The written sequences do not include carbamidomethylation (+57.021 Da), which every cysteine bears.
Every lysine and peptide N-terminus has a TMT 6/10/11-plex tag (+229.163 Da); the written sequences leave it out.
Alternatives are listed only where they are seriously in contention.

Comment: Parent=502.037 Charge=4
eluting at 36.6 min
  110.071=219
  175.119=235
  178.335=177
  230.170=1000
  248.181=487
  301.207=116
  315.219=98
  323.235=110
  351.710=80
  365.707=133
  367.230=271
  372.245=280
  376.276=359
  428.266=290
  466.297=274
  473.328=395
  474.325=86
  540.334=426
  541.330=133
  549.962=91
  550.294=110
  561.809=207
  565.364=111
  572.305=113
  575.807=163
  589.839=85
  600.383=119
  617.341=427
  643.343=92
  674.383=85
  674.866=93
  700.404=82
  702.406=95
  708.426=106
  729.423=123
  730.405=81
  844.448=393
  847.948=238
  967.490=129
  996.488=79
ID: AAPAPAPPPEPERPK + a sodium ion in place of a proton (+21.982 Da) (site open) 0.90
Observed mass: 2004.119 Da
Explained peaks: {"tag ion": 230.170, "b1": 301.207, "y3++": 315.219, "b2": 372.245, "y1": 376.276, "y5++": 428.266, "y2": 473.328, "b4": 540.334, "b6": 708.426, "y14-NH3++": 844.448}

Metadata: Organism of origin: Homo sapiens. The sample: material: lower extremity artery. Digestion was done with trypsin. The instrument was TripleTOF 5600, and the fragmentation method was HCD.